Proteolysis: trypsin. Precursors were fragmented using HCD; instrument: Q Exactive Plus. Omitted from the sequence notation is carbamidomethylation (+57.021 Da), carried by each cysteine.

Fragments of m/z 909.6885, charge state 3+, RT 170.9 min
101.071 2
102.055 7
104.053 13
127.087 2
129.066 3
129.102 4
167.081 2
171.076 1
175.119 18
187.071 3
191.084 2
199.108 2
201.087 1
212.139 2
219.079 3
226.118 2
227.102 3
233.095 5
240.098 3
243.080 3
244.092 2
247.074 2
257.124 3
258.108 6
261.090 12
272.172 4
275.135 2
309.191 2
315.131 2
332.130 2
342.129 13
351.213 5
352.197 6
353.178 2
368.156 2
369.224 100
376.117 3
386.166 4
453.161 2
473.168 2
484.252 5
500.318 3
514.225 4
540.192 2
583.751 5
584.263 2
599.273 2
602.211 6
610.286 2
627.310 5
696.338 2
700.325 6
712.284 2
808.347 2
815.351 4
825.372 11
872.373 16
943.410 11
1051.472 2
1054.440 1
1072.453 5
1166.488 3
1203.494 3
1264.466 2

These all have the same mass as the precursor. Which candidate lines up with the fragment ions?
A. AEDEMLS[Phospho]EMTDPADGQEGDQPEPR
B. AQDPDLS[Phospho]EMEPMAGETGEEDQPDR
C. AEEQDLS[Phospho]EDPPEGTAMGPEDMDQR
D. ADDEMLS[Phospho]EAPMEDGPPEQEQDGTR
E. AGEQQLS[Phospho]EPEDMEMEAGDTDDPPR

E, peptide AGEQQLS[Phospho]EPEDMEMEAGDTDDPPR.

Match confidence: 99%
Peak labels: 101.071 (a2) | 102.055 (immonium E) | 104.053 (immonium M) | 129.066 (b2) | 175.119 (y1) | 187.071 (int. GE) | 199.108 (int. EP-CO) | 201.087 (int. EA) | 219.079 (int. DM-CO) | 227.102 (int. EP) | 233.095 (int. ME-CO) | 240.098 (b3-H2O) | 243.080 (int. ME-H2O) | 244.092 (int. AGD) | 247.074 (int. DM) | 257.124 (int. QQ) | 258.108 (b3) | 261.090 (int. ME) | 272.172 (y2) | 315.131 (int. GEQ) | 332.130 (int. MEA) | 342.129 (int. PED) | 351.213 (y3-H2O) | 352.197 (y3-NH3) | 368.156 (b4-H2O) | 369.224 (y3) | 376.117 (int. EDM) | 386.166 (b4) | 473.168 (int. PEDM) | 484.252 (y4) | 514.225 (b5) | 599.273 (y5) | 602.211 (int. PEDME) | 610.286 (b6-NH3) | 627.310 (b6) | 696.338 (b7-H3PO4) | 700.325 (y6) | 815.351 (y7) | 825.372 (b8-H3PO4) | 872.373 (y8) | 943.410 (y9) | 1051.472 (b10-H3PO4) | 1054.440 (y10-H2O) | 1072.453 (y10) | 1166.488 (b11-H3PO4) | 1203.494 (y11) | 1264.466 (b11)